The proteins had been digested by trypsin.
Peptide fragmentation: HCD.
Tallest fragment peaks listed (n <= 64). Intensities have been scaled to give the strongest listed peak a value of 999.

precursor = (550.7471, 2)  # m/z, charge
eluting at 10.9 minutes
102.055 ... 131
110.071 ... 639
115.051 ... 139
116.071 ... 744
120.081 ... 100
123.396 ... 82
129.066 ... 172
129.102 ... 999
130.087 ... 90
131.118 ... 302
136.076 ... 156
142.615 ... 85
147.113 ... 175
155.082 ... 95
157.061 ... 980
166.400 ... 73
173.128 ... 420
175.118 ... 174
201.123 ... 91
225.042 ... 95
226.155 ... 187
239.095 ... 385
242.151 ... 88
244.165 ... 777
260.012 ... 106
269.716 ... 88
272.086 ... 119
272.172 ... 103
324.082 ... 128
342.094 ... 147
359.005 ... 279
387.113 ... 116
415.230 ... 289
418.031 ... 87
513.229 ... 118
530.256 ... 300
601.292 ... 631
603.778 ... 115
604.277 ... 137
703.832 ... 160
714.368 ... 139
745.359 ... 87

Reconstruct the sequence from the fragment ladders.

The precursor sits at m/z 550.7471 with charge 2+, so the neutral mass is 1099.480 Da.

Here is the y series, read from the C-terminus and starting from water plus a proton (19.018):
y1 147.113: +128.095 = K
y2 244.165: +97.052 = P
y4 415.230: +171.065 = a gap that fits G + N (order open)
y5 530.256: +115.026 = D
y6 601.292: +71.036 = A
y7 714.368: +113.076 = L/I
Mass difference, last y ion to MH+: 386.12 = an unread stretch

b ladder (N-terminus first), start = proton (1.007):
b1 157.061: +156.054 = N with the terminal +42.01
b2 272.086: +115.025 = D
b3 387.113: +115.027 = D

From these steps alone: (ac)-NDDLAD<171.065>PK. Leu and Ile weigh the same, so both are written L.

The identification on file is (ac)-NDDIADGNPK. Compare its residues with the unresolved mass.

The gap of 171.065 is GN, calculated 171.064.
Its calculated mass is 1099.478 Da, and the precursor gives 1099.480.

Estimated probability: 99%
Annotation:
129.102: y1-18
157.061: b1
244.165: y2
601.292: y6
530.256: y5
415.230: y4
226.155: y2-18
147.113: y1
129.066: a1
714.368: y7
272.086: b2
513.229: y5-17
387.113: b3
130.087: y1-17